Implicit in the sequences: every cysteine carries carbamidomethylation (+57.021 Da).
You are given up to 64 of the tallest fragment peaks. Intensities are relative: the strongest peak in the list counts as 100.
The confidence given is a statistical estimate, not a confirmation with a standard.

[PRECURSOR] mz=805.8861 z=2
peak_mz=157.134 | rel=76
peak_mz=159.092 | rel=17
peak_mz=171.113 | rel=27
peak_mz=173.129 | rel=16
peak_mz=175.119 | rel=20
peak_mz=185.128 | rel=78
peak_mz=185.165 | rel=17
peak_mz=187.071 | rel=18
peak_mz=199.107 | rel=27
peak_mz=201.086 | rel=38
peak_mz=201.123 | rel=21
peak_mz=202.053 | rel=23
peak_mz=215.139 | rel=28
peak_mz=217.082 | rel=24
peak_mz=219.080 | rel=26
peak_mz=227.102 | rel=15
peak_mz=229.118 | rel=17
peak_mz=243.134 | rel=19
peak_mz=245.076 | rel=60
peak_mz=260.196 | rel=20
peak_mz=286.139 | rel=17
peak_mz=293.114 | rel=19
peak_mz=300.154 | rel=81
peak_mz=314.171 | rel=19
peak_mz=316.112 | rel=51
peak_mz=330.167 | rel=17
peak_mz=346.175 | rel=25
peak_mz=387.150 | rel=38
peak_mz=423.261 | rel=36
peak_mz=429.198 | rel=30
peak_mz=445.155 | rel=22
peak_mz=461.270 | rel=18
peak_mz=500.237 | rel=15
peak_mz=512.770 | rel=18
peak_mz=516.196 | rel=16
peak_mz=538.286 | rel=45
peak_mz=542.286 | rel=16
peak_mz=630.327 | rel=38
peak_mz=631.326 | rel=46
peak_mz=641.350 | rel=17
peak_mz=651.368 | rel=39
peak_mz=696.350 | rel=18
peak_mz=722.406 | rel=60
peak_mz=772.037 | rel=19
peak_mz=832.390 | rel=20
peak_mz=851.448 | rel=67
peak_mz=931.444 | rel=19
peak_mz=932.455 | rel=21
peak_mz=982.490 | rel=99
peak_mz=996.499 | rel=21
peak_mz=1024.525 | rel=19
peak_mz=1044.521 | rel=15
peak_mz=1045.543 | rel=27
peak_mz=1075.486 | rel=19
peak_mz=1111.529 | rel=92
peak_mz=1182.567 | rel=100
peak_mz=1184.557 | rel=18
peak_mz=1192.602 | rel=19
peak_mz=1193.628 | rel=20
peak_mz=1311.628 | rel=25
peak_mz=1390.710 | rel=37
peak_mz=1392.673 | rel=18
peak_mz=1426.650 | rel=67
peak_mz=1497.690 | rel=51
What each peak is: 157.13 [a2] | 185.13 [b2] | 187.07 [int. AD] | 201.09 [int. EA] | 201.12 [int. ID-CO] | 217.08 [int. DE-CO] | 229.12 [int. ID] | 245.08 [int. DE] | 260.20 [y2] | 300.15 [b3] | 314.17 [int. EAI] | 316.11 [int. ADE] | 387.15 [int. ADEA] | 423.26 [y3] | 429.20 [b4] | 445.16 [int. DEAE] | 500.24 [b5] | 538.29 [y4] | 651.37 [y5] | 722.41 [y6] | 851.45 [y7] | 982.49 [y8] | 1111.53 [y9] | 1182.57 [y10] | 1311.63 [y11] | 1426.65 [y12] | 1497.69 [y13]
First choice: IADEAEMEAIDYLK
Conf.: 99%
Could also be: n/a
Modified residues: none | Formula: C70H111N15O26S | Theoretical neutral mass: 1609.7545 Da | Intensity explained: 62% | Backbone bonds with an ion: 12 of 13 | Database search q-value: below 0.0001 | Protein: Ribonuclease R (rnr, O67834) | Location: 593-606 | Order not fixed by the main ion series: L13-K14

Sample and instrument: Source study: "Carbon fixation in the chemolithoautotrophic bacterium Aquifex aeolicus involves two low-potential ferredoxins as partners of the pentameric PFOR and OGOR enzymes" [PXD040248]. The sample is from Aquifex aeolicus. Sample details: strain: VF5; material: cells; medium: SME mineral medium with thiosulfate under H2/CO2; time: late exponential phase; extract: total protein extract (5% SDS), S-Trap digestion. For digestion, trypsin was used. Mass spectrometer: Q Exactive. Fragmentation method: HCD.